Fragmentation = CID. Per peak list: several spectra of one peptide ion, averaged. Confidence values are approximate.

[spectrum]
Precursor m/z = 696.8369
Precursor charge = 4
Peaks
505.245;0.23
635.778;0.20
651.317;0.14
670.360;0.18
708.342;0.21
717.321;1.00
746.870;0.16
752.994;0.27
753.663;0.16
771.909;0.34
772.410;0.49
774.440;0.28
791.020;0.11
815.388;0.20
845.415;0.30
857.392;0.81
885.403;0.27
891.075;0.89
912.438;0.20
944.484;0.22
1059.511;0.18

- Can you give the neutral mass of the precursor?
  That works out to 2783.318 Da: (m/z − 1.00728) × 4.

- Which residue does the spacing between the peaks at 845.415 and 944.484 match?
  Measured gap 99.069 versus residue mass 99.068: a match to valine (V).

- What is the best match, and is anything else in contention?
  #1 ITSLLHNC[Carbamidomethyl]SEDVNELDVKPDGSWR (almost certain, 99%)

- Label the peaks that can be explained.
  505.245 y4, 635.778 b11 2+, 651.317 y11 2+, 708.342 y12 2+, 717.321 y6, 752.994 y19 3+, 815.388 y14 2+, 845.415 y7, 857.392 y22 3+, 891.075 y23 3+, 944.484 y8, 1059.511 y9

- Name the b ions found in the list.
  b11.